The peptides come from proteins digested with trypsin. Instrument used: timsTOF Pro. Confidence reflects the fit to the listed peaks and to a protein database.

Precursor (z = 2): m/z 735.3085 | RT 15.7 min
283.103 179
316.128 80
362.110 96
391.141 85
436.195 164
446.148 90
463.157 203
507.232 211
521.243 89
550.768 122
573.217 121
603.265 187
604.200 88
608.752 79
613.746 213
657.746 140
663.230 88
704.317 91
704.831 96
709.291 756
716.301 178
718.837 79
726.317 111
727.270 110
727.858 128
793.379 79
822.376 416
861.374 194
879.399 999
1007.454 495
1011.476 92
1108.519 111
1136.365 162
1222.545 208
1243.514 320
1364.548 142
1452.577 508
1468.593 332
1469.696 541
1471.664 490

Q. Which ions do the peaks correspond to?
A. 362.110 [b3], 436.195 [y3], 463.157 [b4], 507.232 [y4], 603.265 [y11-NH3^2], 709.291 [y6], 822.376 [y7], 879.399 [y8], 1007.454 [y9], 1222.545 [y11], 1364.548 [y12-H2O]

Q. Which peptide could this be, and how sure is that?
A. SC[Carbamidomethyl]NTQGLSDATC[Carbamidomethyl]R
Conf.: 99%
Competing matches: none

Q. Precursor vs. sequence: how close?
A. Calc. m/z 735.3090, error -0.7 ppm.

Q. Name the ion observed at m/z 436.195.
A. It is y3 at m/z 436.195: the last 3 residues (TCR), charge 1+.